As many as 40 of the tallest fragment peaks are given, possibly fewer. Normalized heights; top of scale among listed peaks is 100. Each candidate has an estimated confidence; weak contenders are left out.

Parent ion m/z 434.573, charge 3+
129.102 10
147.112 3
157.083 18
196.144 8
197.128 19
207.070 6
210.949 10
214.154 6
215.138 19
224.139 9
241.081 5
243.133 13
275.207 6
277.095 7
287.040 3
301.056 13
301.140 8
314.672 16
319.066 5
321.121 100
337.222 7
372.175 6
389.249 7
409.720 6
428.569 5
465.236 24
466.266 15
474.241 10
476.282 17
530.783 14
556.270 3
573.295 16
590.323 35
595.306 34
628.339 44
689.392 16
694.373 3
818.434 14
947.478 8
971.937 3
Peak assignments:
y1 147.112
y2 275.207
y3 389.249
y4 476.282
y5 590.323
y6 689.392
y7 818.434
y7++ 409.720
y8 947.478
y8++ 474.241
y9++ 530.783
y1-H2O 129.102
y5-NH3 573.295
y8-H2O++ 465.236
b2-H2O 224.139
b3-H2O 337.222
b4-H2O 466.266
b5-H2O 595.306
b6-H2O 694.373
a2 214.154
parent-H2O+++ 428.569
int. LE-CO 215.138
int. LE 243.133
int. LEE 372.175
Call: QLLEEVNSNKK
How sure: 99%
Modifications: none
Formula: C55H96N16O20
Backbone bonds with an ion: 9 of 10
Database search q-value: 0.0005
Measured neutral mass: 1300.697 Da
Stretches of unproven order: Q1-L2

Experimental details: Biological source: Spironucleus salmonicida. Conditions of this sample: extract: native anti-HA co-immunoprecipitation eluate. Proteins were proteolysed with trypsin. The mass spectrometer was Orbitrap Fusion Lumos.